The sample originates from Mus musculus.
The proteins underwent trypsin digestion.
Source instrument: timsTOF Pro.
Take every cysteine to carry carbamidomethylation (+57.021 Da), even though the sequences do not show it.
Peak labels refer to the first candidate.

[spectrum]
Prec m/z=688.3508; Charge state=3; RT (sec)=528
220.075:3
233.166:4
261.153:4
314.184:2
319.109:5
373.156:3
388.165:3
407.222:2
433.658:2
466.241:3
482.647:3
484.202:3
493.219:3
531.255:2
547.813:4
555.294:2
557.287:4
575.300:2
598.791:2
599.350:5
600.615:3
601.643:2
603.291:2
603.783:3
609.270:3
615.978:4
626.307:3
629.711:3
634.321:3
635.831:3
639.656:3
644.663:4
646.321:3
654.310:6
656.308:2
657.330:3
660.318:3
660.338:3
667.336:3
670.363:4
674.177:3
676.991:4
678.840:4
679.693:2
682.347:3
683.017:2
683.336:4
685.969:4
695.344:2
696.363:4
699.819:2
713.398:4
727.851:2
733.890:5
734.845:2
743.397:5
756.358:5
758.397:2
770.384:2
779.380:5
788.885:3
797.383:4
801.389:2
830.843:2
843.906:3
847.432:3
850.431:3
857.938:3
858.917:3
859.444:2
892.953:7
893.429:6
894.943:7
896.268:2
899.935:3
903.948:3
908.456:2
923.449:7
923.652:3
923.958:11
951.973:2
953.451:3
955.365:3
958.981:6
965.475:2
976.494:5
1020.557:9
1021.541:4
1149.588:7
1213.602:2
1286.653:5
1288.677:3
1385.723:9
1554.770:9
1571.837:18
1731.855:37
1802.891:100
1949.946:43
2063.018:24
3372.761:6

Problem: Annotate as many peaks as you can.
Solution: y5 599.350 | y6 713.398 | y9 1020.557 | y10 1149.588 | y10^2 575.300 | y11 1286.653 | y12 1385.723 | y14 1571.837 | y15 1731.855 | y16 1802.891 | y17 1949.946 | b11 1213.602 | b14^2 801.389 | b15^2 857.938 | b16^2 908.456 | b17^2 958.981 | y6-NH3 696.363 | y13-H2O^2 733.890 | y16-H2O^2 892.953 | y16-NH3^2 893.429 | b3-H2O 314.184 | b6-H2O 660.318 | b16-NH3^2 899.935 | a2 233.166 | precursor-H2O^3 682.347 | int. ACS 319.109 | int. NHLT 466.241

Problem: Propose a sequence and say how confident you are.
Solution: LFACSVVHEGLHNHLTTK
How sure: 99%

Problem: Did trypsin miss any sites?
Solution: No, none.